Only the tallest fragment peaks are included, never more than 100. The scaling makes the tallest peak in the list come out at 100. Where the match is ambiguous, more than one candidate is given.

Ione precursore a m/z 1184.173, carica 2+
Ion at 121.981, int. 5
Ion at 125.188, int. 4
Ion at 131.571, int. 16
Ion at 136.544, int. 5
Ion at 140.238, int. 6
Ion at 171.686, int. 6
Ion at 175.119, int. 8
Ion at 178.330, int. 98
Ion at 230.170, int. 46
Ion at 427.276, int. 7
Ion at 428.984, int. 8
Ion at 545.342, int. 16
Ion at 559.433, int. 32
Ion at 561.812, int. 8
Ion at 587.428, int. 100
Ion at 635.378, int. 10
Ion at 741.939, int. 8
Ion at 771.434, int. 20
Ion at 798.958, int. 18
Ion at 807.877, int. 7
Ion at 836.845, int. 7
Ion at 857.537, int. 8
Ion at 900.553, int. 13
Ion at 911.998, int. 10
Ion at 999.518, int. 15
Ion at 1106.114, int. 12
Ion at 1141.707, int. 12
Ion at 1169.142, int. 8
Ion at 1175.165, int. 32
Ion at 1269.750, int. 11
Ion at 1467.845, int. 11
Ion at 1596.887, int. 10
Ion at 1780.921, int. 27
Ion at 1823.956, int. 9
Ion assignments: 175.119 (y1); 545.342 (y5); 771.434 (y7); 999.518 (y9); 1780.921 (y16); 587.428 (b1); 900.553 (b4); 1141.707 (b6); 1269.750 (b7); 741.939 (b9^2); 1596.887 (b10); 798.958 (b10^2); 911.998 (b12^2); 559.433 (a1); 1175.165 (prec-18^2); 230.170 (whole tag)
Peptide call: [+229.1629]-K[+229.1629]PSEIQQVNNPELGLSR
Conf.: 0.99
Close rivals: nothing close
Molecular formula: C97[13C]8H177N27[15N]2O32; Intensity explained: 62%; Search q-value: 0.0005; Organism: Homo sapiens; Precursor neutral mass: 2366.331 Da

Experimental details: Sample origin: Homo sapiens. Sample conditions: material: cultured cells. Proteins were proteolysed with trypsin. Instrument used: Orbitrap Fusion Lumos. Fragmentation used: HCD.